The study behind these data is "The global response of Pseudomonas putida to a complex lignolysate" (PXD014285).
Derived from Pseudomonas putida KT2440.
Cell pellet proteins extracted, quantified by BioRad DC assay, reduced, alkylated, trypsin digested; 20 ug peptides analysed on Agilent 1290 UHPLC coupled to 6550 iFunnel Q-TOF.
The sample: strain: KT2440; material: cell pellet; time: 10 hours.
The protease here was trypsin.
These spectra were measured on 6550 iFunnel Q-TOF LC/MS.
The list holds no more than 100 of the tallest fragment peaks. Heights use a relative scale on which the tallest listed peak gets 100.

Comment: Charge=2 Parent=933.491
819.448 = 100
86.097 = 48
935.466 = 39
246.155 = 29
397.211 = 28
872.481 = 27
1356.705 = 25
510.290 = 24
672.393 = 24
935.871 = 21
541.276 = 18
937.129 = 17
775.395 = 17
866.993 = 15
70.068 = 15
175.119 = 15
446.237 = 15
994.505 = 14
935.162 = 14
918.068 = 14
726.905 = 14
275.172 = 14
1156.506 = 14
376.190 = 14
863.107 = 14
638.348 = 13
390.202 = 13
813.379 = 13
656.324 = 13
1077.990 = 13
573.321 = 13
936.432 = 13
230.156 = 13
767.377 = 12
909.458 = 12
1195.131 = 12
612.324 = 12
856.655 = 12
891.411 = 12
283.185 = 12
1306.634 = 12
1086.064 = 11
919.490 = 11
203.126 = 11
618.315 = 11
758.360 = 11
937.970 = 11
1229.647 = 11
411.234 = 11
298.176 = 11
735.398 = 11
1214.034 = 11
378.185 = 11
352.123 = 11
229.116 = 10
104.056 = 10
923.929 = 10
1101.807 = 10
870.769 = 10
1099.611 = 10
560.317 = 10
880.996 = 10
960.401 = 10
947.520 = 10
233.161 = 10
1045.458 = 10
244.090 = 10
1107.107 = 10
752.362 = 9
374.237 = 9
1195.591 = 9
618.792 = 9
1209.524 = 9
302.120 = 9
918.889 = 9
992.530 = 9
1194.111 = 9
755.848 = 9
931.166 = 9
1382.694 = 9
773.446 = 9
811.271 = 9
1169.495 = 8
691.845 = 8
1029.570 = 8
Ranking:
#1 DLPALQEQVEAIIAEAR: almost certain, 99%
Mods: none
Formula: C81H136N22O28
Calculated mass: 1864.9894 Da
Matched intensity: 34%
Source protein: Regulatory protease (pmbA, Q88PA8)
Residues: 15-31
Measured neutral mass: 1864.967 Da
Matched peaks:
mz,ion
819.45,y(15)²⁺
86.10,imm. L/I
246.16,y(2)
397.21,b(4)
872.48,y(8)
1356.71,y(12)
510.29,b(5)
672.39,y(6)
866.99,y(16)-H2O²⁺
175.12,y(1)
446.24,y(4)
994.51,b(9)
638.35,b(6)
298.18,a(3)
735.40,y(13)²⁺
229.12,b(2)
1099.61,y(10)